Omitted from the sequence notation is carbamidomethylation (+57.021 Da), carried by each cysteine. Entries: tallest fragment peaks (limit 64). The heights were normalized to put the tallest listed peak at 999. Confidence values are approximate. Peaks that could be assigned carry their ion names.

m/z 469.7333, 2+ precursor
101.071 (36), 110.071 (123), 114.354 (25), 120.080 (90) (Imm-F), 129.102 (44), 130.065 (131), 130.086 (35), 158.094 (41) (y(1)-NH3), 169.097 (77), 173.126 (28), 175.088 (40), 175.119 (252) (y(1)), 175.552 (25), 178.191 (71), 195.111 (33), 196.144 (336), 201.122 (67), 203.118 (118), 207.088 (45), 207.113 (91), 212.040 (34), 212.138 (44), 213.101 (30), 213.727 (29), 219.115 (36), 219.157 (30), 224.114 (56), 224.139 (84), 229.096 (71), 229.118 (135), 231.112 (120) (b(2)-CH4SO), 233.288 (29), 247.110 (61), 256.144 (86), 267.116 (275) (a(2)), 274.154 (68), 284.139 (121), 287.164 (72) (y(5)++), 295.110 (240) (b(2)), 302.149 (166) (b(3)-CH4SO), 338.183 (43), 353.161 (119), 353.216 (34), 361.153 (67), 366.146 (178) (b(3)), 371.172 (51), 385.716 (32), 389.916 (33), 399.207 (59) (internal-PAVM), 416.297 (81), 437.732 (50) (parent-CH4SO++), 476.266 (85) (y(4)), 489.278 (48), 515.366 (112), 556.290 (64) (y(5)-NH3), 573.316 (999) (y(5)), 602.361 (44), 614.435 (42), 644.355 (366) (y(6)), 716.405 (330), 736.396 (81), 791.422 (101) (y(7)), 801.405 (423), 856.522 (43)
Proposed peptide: M(ox)FAPAVMR
Match confidence: near certain
Mods: oxidation on M1 | Error: +0.7 ppm | Explained intensity: 45% | Cleavages seen: 5 of 7 | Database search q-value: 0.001 | Stretches of unproven order: A5-M7

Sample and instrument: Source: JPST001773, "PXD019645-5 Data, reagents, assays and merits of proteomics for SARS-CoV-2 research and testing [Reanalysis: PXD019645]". Enzymatic digestion was performed using trypsin. Tandem mass spectra were obtained on Orbitrap Fusion Lumos.